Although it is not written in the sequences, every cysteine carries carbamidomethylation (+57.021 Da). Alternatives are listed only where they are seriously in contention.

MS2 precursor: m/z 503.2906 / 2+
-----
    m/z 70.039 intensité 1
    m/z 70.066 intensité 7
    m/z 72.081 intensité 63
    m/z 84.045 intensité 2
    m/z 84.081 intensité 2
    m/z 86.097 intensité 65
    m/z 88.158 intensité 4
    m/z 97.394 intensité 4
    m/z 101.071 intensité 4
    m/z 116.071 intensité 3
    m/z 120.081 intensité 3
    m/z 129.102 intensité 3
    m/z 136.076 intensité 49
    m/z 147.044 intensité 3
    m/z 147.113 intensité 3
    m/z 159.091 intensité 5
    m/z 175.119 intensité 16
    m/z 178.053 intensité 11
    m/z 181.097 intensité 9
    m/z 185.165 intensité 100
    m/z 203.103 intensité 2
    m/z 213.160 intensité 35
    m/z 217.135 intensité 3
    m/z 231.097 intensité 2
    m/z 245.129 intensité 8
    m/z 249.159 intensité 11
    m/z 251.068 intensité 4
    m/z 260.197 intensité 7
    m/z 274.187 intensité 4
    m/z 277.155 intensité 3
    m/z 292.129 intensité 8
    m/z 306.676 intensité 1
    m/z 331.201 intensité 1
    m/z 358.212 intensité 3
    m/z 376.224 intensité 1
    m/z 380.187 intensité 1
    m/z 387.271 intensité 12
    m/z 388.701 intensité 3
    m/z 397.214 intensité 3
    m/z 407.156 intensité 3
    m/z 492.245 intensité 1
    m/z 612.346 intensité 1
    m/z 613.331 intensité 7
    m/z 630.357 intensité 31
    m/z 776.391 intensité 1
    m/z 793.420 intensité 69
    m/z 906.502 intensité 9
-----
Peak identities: y1+ (175.12), y2+ (274.19), y3+ (387.27), y5+ (630.36), y6+ (793.42), y6++ (397.21), y7+ (906.50), b2+ (213.16), b3+ (376.22), y5-H2O+ (612.35), y5-NH3+ (613.33), y5-H2O++ (306.68), y6-NH3+ (776.39), y6-NH3++ (388.70), b3-H2O+ (358.21), a2+ (185.17), internal LY-CO (249.16), internal LY (277.16), internal YQ (292.13), internal YQD (407.16), Imm-V (72.08), Imm-Q-NH3 (84.05), Imm-L/I (86.10), Imm-Q (101.07), Imm-Y (136.08)
Likeliest peptide: VLYQDIVR
Probability correct: 0.98
Mods: none
Elemental formula: C46H76N12O13
Mass error: +1.2 ppm
Explained intensity: 85%
Backbone bonds with an ion: 6 of 7
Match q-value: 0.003
Organism: Porites lobata
Neutral mass: 1004.567 Da
Order not shown by the fragments: Q4-D5

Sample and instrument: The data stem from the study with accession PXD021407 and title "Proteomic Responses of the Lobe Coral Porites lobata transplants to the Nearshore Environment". The material is from Porites lobata. The sample: material: coral fragment; extract: host S9 post-mitochondrial protein fraction, tryptic digest. Cleavage enzyme: trypsin. How were the spectra acquired? On Q Exactive, using HCD.